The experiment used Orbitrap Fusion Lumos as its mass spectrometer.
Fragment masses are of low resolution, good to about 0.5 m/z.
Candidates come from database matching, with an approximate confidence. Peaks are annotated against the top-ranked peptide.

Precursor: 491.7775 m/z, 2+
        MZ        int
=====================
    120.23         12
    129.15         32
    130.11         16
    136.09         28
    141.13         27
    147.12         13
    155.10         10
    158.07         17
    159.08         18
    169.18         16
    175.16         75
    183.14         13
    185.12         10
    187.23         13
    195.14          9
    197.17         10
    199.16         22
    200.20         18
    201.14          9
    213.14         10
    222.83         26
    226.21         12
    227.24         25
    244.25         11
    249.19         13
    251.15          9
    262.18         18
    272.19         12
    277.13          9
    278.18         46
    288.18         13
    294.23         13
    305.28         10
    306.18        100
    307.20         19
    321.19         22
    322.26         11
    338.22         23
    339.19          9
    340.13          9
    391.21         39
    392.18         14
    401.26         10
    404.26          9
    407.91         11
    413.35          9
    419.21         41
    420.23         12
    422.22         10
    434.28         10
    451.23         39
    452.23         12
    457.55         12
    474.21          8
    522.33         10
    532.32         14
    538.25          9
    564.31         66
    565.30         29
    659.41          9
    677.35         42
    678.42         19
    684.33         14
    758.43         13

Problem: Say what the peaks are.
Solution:
175.16 → y1
338.22 → y2
451.23 → y3
564.31 → y4
677.35 → y5
407.91 → y6 2+
169.18 → b2
306.18 → b3
419.21 → b4
532.32 → b5
321.19 → y2-NH3
434.28 → y3-NH3
288.18 → b3-H2O
401.26 → b4-H2O
141.13 → a2
278.18 → a3
136.09 → imm. Y
420.23 → b4 13C
452.23 → y3 13C
565.30 → y4 13C
678.42 → y5 13C

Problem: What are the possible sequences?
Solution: [Gln->pyro-Glu]-QGHLLLYR
Estimated probability: 99%